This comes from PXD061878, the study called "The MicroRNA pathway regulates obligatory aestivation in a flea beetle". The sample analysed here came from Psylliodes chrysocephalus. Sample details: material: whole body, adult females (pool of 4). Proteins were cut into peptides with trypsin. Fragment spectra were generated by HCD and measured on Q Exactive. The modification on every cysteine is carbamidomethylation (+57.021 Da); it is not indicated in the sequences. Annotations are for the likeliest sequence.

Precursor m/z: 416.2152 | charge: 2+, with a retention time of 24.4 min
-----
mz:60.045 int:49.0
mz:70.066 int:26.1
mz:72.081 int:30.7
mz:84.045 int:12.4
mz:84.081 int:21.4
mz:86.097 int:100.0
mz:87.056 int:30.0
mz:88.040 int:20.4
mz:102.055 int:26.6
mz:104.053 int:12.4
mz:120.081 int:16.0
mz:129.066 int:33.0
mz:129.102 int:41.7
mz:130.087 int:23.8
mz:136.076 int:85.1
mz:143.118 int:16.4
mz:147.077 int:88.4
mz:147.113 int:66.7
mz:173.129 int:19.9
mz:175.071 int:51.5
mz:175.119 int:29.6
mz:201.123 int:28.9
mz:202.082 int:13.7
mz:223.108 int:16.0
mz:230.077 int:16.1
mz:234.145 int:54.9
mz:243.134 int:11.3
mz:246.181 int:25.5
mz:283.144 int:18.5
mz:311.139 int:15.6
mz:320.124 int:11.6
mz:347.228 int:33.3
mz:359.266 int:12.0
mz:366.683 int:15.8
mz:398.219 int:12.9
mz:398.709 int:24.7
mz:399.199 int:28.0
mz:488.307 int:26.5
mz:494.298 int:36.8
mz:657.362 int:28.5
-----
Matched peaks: 147.113 y1 +K; 234.145 y2 +S; 347.228 y3 +L; 494.298 y4 +F; 657.362 y5 +Y; 175.071 b2 +SS; 129.102 y1-H2O; 130.087 y1-NH3; 320.124 b3-H2O; 60.045 a1; 147.077 a2; 173.129 internal LS-CO; 201.123 internal LS; 283.144 internal YF-CO; 311.139 internal YF; 84.081 K-NH3 immonium; 86.097 L/I immonium; 120.081 F immonium; 136.076 Y immonium
Rank 1: SSYFLSK [confident]
Molecular formula: C39H58N8O12; Bond coverage: 5 of 6; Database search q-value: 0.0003; Order not fixed by the main ion series: none